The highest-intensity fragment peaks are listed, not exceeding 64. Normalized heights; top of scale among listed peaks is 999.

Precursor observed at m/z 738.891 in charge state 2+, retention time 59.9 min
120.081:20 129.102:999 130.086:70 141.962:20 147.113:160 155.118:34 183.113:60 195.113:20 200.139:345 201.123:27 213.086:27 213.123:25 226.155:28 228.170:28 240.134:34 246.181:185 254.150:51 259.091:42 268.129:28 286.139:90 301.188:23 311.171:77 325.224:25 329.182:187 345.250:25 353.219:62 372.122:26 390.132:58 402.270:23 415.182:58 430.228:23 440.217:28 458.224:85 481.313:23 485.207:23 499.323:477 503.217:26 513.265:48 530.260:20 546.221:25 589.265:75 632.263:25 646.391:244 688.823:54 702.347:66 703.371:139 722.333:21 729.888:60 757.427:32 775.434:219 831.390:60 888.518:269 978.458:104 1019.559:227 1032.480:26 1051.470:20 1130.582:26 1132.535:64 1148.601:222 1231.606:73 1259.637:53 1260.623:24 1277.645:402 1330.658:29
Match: AKEEMLEFPGVVK - 0.99
Mods: none
Monoisotopic mass: 1475.7694 Da
Share of listed intensity explained: 89%
Bond coverage: 12 of 12
Protein match: Translation initiation factor IF-1 (infA, A1B2Z3)
Organism: Paracoccus denitrificans
Neutral mass: 1475.767 Da
Order not fixed by the main ion series: none
Peak labels: 120.081 is imm F, 129.102 is y1-18, 130.086 is y1-17, 147.113 is y1, 183.113 is b2-17, 200.139 is b2, 228.170 is y2-18, 246.181 is y2, 254.150 is PGV internal, 259.091 is EE internal, 301.188 is a3, 311.171 is b3-18, 329.182 is b3, 345.250 is y3, 353.219 is PGVV internal, 372.122 is EEM-18 internal, 390.132 is EEM internal, 402.270 is y4, 430.228 is a4, 440.217 is b4-18, 458.224 is b4, 499.323 is y5, 503.217 is EEML internal, 589.265 is b5, 646.391 is y6, 702.347 is b6, 703.371 is y12^2, 729.888 is precursor-18^2, 757.427 is y7-18, 775.434 is y7, 831.390 is b7, 888.518 is y8, 978.458 is b8, 1019.559 is y9, 1130.582 is y10-18, 1132.535 is b10, 1148.601 is y10, 1231.606 is b11, 1259.637 is y11-18, 1260.623 is y11-17, 1277.645 is y11, 1330.658 is b12

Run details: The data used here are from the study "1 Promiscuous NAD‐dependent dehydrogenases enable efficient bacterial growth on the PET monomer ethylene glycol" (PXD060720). Species: Paracoccus denitrificans SD1. Experimental condition: material: cells. Protein digestion was performed with trypsin. The peptide ions were fragmented by HCD; the mass spectrometer was Orbitrap Exploris 480.